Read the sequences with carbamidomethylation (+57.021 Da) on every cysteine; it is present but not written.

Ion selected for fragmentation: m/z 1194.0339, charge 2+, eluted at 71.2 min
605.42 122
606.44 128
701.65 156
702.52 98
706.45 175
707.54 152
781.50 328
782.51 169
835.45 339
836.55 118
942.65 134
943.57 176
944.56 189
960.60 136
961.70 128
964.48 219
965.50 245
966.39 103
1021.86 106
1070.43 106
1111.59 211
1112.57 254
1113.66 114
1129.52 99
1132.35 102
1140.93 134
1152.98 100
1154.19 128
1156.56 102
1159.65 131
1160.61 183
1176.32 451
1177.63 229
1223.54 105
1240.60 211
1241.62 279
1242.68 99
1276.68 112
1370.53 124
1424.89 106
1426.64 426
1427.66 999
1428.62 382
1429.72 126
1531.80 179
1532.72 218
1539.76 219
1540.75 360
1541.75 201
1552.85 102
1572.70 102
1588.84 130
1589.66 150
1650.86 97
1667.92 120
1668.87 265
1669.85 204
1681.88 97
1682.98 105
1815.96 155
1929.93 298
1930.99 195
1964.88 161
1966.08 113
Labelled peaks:
- 605.42: y5
- 706.45: y6
- 835.45: y7
- 836.55: y7 M+1
- 943.57: b8-H2O
- 944.56: b8-NH3
- 964.48: y8
- 965.50: y16 2+
- 1111.59: y9
- 1129.52: b10-H2O
- 1223.54: y10-NH3
- 1240.60: y10
- 1276.68: b11
- 1426.64: y12
- 1539.76: y13
- 1552.85: b13
- 1668.87: y14
- 1669.85: y14 M+1
- 1681.88: b14
- 1682.98: b14 M+1
- 1815.96: y15
- 1929.93: y16
- 1930.99: y16 M+1
- 1964.88: b17-H2O
- 1966.08: b17-H2O M+1
Top candidate: NTEINFQ[Deamidated]LGEEFEETSIDDR
Chance of being right: 0.50
Next best: NTEIN[Deamidated]FQLGEEFEETSIDDR 0.15
The peaks do not settle the modification site.

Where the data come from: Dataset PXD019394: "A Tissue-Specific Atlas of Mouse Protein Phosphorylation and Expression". Sampled organism(s): Mus musculus. The sample: run type: fraction series; material: brain; extract: whole proteome, in-gel tryptic digest; fraction: 12. Enzyme: trypsin. The spectra come from LTQ Orbitrap, and fragmentation was by CID. MS2 resolution: low (0.5 m/z tolerance).